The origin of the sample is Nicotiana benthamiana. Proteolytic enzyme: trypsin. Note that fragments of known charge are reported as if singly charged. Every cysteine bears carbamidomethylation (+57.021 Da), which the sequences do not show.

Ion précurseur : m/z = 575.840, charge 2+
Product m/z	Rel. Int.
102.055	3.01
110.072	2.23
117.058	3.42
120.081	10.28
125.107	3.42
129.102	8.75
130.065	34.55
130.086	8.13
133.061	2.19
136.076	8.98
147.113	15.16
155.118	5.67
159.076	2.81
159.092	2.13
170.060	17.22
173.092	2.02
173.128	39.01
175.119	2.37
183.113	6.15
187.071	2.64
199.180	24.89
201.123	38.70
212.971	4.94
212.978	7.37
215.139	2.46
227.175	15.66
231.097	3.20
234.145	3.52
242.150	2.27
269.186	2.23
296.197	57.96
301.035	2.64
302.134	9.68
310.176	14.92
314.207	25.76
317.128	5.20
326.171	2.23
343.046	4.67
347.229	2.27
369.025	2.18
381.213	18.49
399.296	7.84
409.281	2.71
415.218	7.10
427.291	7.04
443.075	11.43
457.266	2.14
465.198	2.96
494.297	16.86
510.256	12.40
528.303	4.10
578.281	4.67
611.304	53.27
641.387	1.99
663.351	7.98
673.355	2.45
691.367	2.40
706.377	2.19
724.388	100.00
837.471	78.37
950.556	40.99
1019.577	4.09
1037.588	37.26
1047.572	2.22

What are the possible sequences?
#1 LSLLITEAYK, 0.99

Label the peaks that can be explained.
102.055 → imm E
129.102 → y1-H2O
130.086 → y1-NH3
136.076 → imm Y
147.113 → y1
173.128 → a2
183.113 → b2-H2O
199.180 → int LL-CO
201.123 → b2
215.139 → int IT
227.175 → int LL
231.097 → int TE
296.197 → b3-H2O
302.134 → int TEA
310.176 → y2
314.207 → b3
381.213 → y3
399.296 → a4
409.281 → b4-H2O
415.218 → int ITEA
427.291 → b4
457.266 → int LITE
465.198 → int TEAY
510.256 → y4
611.304 → y5
706.377 → y6-H2O
724.388 → y6
837.471 → y7
950.556 → y8
1019.577 → y9-H2O
1037.588 → y9

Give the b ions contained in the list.
b2, b3 and b4.